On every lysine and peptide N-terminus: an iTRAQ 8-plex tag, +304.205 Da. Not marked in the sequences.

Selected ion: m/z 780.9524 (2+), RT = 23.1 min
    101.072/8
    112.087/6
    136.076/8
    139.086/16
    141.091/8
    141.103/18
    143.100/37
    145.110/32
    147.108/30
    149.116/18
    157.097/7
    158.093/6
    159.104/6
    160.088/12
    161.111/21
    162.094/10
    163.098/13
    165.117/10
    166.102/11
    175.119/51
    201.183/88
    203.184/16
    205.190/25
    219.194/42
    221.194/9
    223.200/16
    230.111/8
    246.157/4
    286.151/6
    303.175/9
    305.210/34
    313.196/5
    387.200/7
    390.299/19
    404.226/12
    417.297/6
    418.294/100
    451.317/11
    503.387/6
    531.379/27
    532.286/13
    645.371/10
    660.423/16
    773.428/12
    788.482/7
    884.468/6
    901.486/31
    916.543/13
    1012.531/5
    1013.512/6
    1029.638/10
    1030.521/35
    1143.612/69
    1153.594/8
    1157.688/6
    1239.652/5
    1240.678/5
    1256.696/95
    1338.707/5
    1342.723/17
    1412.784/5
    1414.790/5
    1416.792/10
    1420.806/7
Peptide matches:
* LLEQQLQTQR, high, 99%
Molecular formula: C60[13C]7H117N20[15N]O21 | Calculated monoisotopic mass: 1559.8938 Da | Error: -2.3 ppm | Share of listed intensity explained: 43% | Bonds covered: 9 of 9 | Stretches of unproven order: none
Explained peaks: 175.119: y_1; 303.175: y_2; 404.226: y_3; 532.286: y_4; 645.371: y_5; 773.428: y_6; 901.486: y_7; 1030.521: y_8; 1143.612: y_9; 418.294: b_1; 531.379: b_2; 660.423: b_3; 788.482: b_4; 916.543: b_5; 1029.638: b_6; 1157.688: b_7; 158.093: y_1-NH3; 286.151: y_2-NH3; 387.200: y_3-NH3; 884.468: y_7-NH3; 1012.531: y_8-H2O; 1013.512: y_8-NH3; 390.299: a_1; 503.387: a_2; 230.111: int QT; 101.072: Q immonium; 112.087: R-NH3 immonium

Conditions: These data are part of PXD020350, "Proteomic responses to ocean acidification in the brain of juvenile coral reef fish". The origin of the sample is Acanthochromis polyacanthus. Experimental condition: material: whole brain; time: juvenile, 5 weeks old; extract: protein, tryptic peptides, SCX fractionated; mixed channels: control and elevated CO2 (short-term, long-term, inter-generational) for sensitive and tolerant parental phenotypes. The digesting enzyme was trypsin. Spectra from Q Exactive HF.